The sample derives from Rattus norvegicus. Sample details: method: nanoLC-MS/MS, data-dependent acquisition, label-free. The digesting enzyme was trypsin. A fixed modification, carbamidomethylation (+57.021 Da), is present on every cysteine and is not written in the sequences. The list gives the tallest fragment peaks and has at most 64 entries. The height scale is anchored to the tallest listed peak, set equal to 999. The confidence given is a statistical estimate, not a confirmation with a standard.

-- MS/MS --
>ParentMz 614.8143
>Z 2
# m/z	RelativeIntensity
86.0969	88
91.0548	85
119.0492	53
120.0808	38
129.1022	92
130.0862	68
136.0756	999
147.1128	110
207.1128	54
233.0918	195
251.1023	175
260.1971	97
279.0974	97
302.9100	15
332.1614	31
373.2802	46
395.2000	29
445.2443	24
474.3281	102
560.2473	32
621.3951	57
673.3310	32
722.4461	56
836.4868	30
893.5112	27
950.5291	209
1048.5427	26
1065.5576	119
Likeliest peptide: YDGGNTFTILK
Match probability: 99%
Molecular formula: C56H85N13O18
Calculated mass: 1227.6136 Da
Precursor mass error: +0.4 ppm
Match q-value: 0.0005
Precursor neutral mass: 1227.614 Da
Peptide ends: one end was not made by the enzyme
Stretches of unproven order: none
Assignments: immonium L/I 86.0969 | immonium F 120.0808 | y1-18 129.1022 | y1-17 130.0862 | immonium Y 136.0756 | y1 147.1128 | a2 251.1023 | y2 260.1971 | b2 279.0974 | y3 373.2802 | y4 474.3281 | y5 621.3951 | y6 722.4461 | y7 836.4868 | y8 893.5112 | y9 950.5291 | y10 1065.5576